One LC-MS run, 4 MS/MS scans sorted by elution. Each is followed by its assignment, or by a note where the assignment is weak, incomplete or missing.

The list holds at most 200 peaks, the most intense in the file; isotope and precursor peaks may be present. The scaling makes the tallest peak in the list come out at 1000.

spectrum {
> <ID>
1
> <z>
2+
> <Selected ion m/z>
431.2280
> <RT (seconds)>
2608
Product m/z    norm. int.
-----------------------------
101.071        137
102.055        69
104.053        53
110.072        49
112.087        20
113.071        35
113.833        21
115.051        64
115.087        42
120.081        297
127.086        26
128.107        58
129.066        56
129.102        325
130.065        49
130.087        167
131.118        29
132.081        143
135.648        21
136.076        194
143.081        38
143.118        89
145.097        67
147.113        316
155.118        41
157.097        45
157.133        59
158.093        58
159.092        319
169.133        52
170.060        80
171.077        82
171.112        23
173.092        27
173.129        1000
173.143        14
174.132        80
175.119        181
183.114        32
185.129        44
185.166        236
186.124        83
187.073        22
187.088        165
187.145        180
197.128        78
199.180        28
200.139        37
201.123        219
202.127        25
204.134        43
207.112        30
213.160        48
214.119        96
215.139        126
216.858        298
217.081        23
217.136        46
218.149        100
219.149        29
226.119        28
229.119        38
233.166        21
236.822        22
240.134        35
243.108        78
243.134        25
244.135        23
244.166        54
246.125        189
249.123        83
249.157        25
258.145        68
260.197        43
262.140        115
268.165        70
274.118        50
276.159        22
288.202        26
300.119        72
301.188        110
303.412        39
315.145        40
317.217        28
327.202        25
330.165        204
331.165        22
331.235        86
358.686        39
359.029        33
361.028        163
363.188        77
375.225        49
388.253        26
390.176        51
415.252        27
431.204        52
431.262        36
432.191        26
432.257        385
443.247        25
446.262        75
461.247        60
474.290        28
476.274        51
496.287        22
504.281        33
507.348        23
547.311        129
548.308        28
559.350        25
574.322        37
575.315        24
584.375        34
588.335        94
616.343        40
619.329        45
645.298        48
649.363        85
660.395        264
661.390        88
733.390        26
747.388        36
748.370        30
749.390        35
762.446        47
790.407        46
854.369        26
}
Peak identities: 147.113 (y1), 262.140 (y2), 363.188 (y3), 476.274 (y4), 547.311 (y5), 733.390 (y6), 790.407 (y7), 129.066 (b2), 315.145 (b3), 129.102 (y1-H2O), 130.087 (y1-NH3), 358.686 (y6-NH3(2+)), 101.071 (a2), 159.092 (imm W)
Top hit: AGWALTDK (confidence 85%); else WQATLDK (confidence 15%)
More than one sequence is compatible with the scan.
Mods: none
Monoisotopic mass: 860.4392 Da
Error: +2.6 ppm
Intensity explained: 18%
Measured neutral mass: 860.441 Da

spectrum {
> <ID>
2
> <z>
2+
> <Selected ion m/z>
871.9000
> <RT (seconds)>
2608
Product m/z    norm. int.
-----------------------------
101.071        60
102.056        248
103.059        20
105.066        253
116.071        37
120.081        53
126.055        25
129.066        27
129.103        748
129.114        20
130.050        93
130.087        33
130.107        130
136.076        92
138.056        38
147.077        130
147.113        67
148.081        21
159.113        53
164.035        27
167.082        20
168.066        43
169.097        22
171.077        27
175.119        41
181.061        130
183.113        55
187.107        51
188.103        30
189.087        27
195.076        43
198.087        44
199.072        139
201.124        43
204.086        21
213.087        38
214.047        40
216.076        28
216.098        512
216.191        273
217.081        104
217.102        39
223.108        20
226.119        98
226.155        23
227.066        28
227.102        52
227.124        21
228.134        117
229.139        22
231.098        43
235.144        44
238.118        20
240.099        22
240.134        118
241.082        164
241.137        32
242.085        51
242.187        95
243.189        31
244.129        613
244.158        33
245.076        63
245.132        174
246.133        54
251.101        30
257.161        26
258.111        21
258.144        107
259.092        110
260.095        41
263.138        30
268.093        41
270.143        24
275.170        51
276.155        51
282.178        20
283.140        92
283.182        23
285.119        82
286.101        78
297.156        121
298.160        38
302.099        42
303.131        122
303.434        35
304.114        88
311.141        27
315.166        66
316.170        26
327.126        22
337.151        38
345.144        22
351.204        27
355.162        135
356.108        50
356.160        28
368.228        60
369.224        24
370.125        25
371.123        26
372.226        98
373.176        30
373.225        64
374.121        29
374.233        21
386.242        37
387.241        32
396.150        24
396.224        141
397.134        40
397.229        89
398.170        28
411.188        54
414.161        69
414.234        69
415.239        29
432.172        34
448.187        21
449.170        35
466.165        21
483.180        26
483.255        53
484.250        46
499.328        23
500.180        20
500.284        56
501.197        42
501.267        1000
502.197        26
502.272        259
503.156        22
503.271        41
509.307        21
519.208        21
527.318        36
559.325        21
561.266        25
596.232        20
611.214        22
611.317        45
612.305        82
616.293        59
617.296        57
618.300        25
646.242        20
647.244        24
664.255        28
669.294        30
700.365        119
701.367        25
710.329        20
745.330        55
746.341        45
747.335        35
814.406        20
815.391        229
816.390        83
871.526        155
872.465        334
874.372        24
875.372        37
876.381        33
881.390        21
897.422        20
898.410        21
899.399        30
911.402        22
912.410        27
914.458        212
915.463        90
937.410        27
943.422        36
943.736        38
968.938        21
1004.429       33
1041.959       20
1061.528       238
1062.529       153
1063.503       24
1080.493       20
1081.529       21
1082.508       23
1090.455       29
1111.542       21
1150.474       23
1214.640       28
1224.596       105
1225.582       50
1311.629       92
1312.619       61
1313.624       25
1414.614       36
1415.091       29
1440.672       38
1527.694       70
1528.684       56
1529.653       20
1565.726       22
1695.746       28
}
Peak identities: 147.113 (y1), 276.155 (y2), 501.267 (y4), 700.365 (y6), 815.391 (y7), 914.458 (y8), 1061.528 (y9), 1224.596 (y10), 1311.629 (y11), 1440.672 (y12), 1527.694 (y13), 216.098 (b2), 303.131 (b3), 432.172 (b4), 519.208 (b5), 129.103 (y1-H2O), 130.087 (y1-NH3), 258.144 (y2-H2O), 483.255 (y4-H2O), 484.250 (y4-NH3), 612.305 (y5-NH3), 897.422 (y8-NH3), 198.087 (b2-H2O), 199.072 (b2-NH3), 285.119 (b3-H2O), 286.101 (b3-NH3), 414.161 (b4-H2O), 501.197 (b5-H2O), 664.255 (b6-H2O), 188.103 (a2), 297.156 (int AQP), 304.114 (int SES), 355.162 (int PQQ(+0.98)), 398.170 (int SYF), 101.071 (imm Q), 102.056 (imm E), 120.081 (imm F), 136.076 (imm Y), 103.059 (imm E isotope), 217.102 (b2 isotope), 298.160 (int AQP isotope), 502.197 (b5-H2O isotope), 502.272 (y4 isotope), 503.271 (y4 2nd isotope), 701.367 (y6 isotope), 816.390 (y7 isotope), 915.463 (y8 isotope), 1062.529 (y9 isotope), 1528.684 (y13 isotope)
Top hit: SQSESYFVDAQPQQ(+0.98)K (confidence 60%); else SQSESYFVDAQPQ(+0.98)QK (confidence 35%)
The site of the modification is ambiguous.
Measured neutral mass: 1741.785 Da

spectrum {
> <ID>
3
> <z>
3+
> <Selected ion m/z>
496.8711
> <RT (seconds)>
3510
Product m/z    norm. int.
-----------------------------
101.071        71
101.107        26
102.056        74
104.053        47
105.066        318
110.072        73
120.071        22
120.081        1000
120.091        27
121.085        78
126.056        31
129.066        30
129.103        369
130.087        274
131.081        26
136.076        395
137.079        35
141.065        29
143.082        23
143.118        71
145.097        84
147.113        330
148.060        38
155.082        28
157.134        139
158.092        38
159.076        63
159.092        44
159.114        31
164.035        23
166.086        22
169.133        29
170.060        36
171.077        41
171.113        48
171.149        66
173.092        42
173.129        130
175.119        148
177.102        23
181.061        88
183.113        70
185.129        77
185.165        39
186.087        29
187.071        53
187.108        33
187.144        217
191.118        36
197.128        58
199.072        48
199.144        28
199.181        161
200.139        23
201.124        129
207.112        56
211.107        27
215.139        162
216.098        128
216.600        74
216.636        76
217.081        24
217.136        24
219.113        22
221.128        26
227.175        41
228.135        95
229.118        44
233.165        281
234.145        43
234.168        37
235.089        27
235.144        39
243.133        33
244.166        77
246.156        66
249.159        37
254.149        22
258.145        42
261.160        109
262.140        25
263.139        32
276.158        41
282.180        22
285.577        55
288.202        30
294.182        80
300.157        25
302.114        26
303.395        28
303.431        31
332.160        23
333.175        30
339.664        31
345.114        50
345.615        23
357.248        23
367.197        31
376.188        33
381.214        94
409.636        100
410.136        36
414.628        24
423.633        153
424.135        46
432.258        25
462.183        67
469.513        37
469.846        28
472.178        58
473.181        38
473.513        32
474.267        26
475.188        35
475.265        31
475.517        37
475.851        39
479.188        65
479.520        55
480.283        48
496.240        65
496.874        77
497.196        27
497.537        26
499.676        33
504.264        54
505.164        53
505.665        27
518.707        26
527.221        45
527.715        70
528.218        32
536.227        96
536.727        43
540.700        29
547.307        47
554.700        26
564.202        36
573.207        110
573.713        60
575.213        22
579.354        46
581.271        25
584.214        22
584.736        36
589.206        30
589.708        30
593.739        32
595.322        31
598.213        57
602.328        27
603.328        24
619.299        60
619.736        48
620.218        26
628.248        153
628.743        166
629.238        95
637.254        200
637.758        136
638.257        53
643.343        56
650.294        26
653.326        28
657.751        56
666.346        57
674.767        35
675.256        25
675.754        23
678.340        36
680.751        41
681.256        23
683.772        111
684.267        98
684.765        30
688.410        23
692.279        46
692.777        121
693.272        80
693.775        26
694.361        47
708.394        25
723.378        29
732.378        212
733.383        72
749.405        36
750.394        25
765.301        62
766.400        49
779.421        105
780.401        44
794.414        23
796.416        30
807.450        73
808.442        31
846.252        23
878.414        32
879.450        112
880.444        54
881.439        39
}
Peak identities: 147.113 (y1), 294.182 (y2), 381.214 (y3), 480.283 (y4), 643.343 (y5), 536.227 (y8(2+)), 593.739 (y9(2+)), 637.254 (y10(2+)), 216.098 (b2), 846.252 (b7), 129.103 (y1-H2O), 130.087 (y1-NH3), 527.221 (y8-H2O(2+)), 527.715 (y8-NH3(2+)), 584.736 (y9-H2O(2+)), 628.248 (y10-H2O(2+)), 628.743 (y10-NH3(2+)), 692.279 (y11-H2O(2+)), 692.777 (y11-NH3(2+)), 199.072 (b2-NH3), 496.874 (prec(3+)), 101.071 (imm Q), 101.107 (imm K), 120.081 (imm F), 136.076 (imm Y), 121.085 (imm F isotope), 137.079 (imm Y isotope), 528.218 (y8-NH3(2+) isotope), 536.727 (y8(2+) isotope), 637.758 (y10(2+) isotope), 638.257 (y10(2+) 2nd isotope), 693.272 (y11-NH3(2+) isotope), 693.775 (y11-NH3(2+) 2nd isotope)
Top hit: SQSDNFEYVSFK and a calcium ion in place of two protons (+37.947 Da), position not fixed by the fragments (confidence 90%)
Measured neutral mass: 1487.591 Da

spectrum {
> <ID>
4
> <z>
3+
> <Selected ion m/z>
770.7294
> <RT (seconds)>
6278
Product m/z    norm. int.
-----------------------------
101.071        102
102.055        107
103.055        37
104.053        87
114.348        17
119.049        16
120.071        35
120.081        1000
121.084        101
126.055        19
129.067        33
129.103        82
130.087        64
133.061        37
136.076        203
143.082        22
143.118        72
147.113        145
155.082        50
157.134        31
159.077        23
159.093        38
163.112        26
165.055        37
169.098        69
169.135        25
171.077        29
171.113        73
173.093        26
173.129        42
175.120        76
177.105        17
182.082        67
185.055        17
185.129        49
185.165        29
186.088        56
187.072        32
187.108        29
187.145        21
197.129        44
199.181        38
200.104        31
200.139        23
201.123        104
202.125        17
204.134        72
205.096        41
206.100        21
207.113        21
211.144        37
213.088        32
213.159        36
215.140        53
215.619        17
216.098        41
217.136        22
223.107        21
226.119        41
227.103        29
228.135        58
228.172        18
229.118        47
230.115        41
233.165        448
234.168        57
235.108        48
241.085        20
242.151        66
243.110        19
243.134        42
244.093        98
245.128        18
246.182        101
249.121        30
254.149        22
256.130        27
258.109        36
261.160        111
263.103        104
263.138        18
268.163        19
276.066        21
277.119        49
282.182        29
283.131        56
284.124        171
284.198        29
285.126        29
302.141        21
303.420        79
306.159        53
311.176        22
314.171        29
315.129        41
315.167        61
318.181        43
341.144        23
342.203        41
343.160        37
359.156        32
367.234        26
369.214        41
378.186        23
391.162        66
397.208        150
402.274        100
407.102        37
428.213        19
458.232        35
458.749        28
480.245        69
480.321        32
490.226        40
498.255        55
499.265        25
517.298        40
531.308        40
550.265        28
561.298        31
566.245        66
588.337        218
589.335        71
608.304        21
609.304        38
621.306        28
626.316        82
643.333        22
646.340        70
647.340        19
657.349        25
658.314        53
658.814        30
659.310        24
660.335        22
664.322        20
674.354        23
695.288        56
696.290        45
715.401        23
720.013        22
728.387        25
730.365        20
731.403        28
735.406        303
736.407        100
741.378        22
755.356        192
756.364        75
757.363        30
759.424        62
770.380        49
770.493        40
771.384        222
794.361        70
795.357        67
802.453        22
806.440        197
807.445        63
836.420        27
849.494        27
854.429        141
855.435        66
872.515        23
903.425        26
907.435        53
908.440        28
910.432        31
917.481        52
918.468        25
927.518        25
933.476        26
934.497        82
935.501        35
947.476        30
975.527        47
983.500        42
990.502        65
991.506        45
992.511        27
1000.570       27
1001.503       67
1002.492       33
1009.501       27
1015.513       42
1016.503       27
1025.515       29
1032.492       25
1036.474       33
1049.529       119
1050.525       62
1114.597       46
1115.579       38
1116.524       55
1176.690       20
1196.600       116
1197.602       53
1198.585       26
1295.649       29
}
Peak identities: 147.113 (y1), 246.182 (y2), 173.129 (y3(2+)), 402.274 (y4), 588.337 (y6), 735.406 (y7), 806.440 (y8), 934.497 (y9), 1049.529 (y10), 1196.600 (y11), 1015.513 (b9), 129.103 (y1-H2O), 130.087 (y1-NH3), 228.172 (y2-H2O), 917.481 (y9-NH3), 458.749 (y9-H2O(2+)), 244.093 (int GEG), 254.149 (int VPG), 284.124 (int PGE), 315.129 (int DQA), 343.160 (int GEGV), 391.162 (int FDQ), 397.208 (int PGEL), 498.255 (int PGELT), 626.316 (int PGELTQ), 101.071 (imm Q), 102.055 (imm E), 120.081 (imm F), 121.084 (imm F isotope), 285.126 (int PGE isotope), 589.335 (y6 isotope), 736.407 (y7 isotope), 807.445 (y8 isotope), 935.501 (y9 isotope), 1050.525 (y10 isotope), 1197.602 (y11 isotope)
Top hit: FVPGELTQE(+14.02)VFDQAFGEGVVK (confidence 65%); else FVPGE(+14.02)LTQEVFDQAFGEGVVK (confidence 15%); else something unlisted (confidence 20%)
The site of the modification is ambiguous.
Measured neutral mass: 2309.166 Da

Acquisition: The protease used was trypsin. MS/MS fragmentation: HCD.